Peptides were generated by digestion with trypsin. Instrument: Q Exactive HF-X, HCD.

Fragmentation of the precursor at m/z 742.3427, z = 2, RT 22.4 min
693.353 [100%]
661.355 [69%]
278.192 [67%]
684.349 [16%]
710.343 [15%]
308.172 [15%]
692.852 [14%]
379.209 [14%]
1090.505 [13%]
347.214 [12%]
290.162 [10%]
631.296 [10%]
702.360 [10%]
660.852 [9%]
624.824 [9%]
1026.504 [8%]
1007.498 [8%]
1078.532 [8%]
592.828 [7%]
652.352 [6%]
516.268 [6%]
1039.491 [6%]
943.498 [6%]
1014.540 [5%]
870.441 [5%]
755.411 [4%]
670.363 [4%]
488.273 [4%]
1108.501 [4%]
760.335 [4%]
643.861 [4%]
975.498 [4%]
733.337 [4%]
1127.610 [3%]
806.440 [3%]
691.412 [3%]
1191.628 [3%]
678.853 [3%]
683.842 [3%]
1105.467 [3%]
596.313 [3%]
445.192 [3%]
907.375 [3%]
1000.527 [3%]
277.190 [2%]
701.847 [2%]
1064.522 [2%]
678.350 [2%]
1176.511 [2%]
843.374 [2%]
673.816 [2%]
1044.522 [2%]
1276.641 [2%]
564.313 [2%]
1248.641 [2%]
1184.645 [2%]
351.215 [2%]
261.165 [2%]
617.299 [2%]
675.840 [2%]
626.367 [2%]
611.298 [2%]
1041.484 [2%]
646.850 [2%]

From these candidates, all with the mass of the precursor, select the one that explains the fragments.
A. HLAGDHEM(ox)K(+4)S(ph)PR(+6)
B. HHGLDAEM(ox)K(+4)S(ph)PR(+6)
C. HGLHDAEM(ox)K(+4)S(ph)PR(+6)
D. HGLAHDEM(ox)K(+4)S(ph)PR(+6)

Chosen: D (HGLAHDEM(ox)K(+4)S(ph)PR(+6)). Matches (b and y ions) = 9 for A, 7 for B, 9 for C and 12 for D.

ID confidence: 0.99
Annotated peaks:
m/z 261.165: y2-NH3+
m/z 278.192: y2+
m/z 290.162: b3-H2O+
m/z 308.172: b3+
m/z 347.214: y3-H3PO4+
m/z 351.215: a4+
m/z 379.209: b4+
m/z 445.192: y3+
m/z 488.273: a5+
m/z 516.268: b5+
m/z 596.313: y10-H3PO4++
m/z 624.824: y11-H3PO4++
m/z 626.367: y5-H3PO4+
m/z 631.296: b6+
m/z 673.816: y11++
m/z 693.353: parent-H3PO4++
m/z 710.343: parent-CH4SO++
m/z 733.337: parent-H2O++
m/z 755.411: y6-H3PO4+
m/z 760.335: b7+
m/z 843.374: b8-CH4SO+
m/z 870.441: y7-H3PO4+
m/z 907.375: b8+
m/z 975.498: b9-CH4SO+
m/z 1007.498: y8-H3PO4+
m/z 1039.491: b9+
m/z 1041.484: y8-CH4SO+
m/z 1078.532: y9-H3PO4+
m/z 1105.467: y8+
m/z 1176.511: y9+
m/z 1191.628: y10-H3PO4+
m/z 1248.641: y11-H3PO4+